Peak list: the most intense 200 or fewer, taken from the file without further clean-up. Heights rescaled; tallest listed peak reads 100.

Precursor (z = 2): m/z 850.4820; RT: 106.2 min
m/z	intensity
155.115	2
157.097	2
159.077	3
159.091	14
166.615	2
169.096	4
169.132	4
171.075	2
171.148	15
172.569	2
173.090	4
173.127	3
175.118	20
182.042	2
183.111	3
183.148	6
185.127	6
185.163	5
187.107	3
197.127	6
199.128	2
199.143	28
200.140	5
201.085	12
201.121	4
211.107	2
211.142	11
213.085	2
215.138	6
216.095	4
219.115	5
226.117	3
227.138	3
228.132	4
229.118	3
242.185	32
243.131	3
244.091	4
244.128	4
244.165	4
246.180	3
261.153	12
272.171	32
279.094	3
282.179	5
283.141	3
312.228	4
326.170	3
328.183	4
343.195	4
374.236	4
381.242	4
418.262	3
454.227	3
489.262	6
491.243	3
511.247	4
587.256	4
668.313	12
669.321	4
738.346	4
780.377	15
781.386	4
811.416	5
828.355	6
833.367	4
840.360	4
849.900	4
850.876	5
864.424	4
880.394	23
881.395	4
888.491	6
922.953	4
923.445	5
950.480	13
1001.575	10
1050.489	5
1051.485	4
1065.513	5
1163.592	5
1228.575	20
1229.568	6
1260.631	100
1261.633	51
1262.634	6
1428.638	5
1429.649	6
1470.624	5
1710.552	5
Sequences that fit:
- VVLKPLAVPDMQFSR	very high
Formula: C78H130N20O20S
Mass error: +0.2 ppm
Bonds covered: 8 of 14
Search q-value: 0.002
Peak labels:
ion	m/z
y11	1260.631
y11 13C	1261.633
b2	199.143
y7	880.394
y1	175.118
a2	171.148
y5	668.313
y11 13C2	1262.634
PLA internal	282.179
y9	1050.489
y10	1163.592
b3	312.228
y9 13C	1051.485
y7 13C	881.395
y5 13C	669.321

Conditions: The protease used was trypsin. The measurements used Q Exactive as the mass spectrometer and HCD for fragmentation.